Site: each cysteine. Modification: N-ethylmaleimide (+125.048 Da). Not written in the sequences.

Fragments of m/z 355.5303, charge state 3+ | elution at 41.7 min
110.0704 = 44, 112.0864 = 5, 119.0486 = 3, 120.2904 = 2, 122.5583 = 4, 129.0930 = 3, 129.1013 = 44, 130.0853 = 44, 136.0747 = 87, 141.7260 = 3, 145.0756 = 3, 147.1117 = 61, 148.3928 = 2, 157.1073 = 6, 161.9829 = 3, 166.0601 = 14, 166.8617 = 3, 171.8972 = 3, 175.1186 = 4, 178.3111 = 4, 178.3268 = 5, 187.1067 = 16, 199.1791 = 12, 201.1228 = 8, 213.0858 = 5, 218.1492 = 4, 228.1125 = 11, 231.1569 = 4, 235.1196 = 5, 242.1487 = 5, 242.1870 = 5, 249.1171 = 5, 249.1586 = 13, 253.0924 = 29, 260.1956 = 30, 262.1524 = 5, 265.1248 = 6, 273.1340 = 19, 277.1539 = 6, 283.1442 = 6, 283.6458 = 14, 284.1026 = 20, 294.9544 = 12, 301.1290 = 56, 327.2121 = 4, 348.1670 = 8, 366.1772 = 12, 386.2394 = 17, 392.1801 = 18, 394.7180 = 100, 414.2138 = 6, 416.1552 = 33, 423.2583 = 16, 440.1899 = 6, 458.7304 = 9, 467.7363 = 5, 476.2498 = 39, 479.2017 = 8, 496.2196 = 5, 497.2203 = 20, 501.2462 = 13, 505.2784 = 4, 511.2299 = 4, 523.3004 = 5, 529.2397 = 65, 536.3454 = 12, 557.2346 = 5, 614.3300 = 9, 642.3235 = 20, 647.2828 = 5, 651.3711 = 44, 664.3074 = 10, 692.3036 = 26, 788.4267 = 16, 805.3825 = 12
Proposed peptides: {"LYHDLYLK": 0.99}
Monoisotopic mass: 1063.5702 Da
Error: -1.1 ppm
Intensity explained: 73%
Observed mass: 1063.569 Da
Peptide ends: one end was not made by the enzyme
Peaks accounted for:
mz,ion
147.1117,y(1)
260.1956,y(2)
423.2583,y(3)
536.3454,y(4)
651.3711,y(5)
788.4267,y(6)
394.7180,y(6)^2
476.2498,y(7)^2
277.1539,b(2)
414.2138,b(3)
529.2397,b(4)
265.1248,b(4)^2
642.3235,b(5)
805.3825,b(6)
129.1013,y(1)-H2O
130.0853,y(1)-NH3
242.1870,y(2)-H2O
467.7363,y(7)-NH3^2
511.2299,b(4)-H2O
249.1586,a(2)
501.2462,a(4)
614.3300,a(5)
253.0924,internal-HD
273.1340,internal-YH-CO
301.1290,internal-YH
366.1772,internal-HDL
392.1801,internal-DLY
416.1552,internal-YHD
110.0704,imm. H
136.0747,imm. Y

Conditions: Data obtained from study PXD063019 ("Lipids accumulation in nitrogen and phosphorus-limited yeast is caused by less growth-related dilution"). The study covers Yarrowia lipolytica and Rhodotorula toruloides. Experimental condition: strain: IFO0880; material: cells; method: label-free data-dependent acquisition, Orbitrap Fusion Lumos. The proteins had been digested by trypsin. For these spectra the fragmentation method was HCD.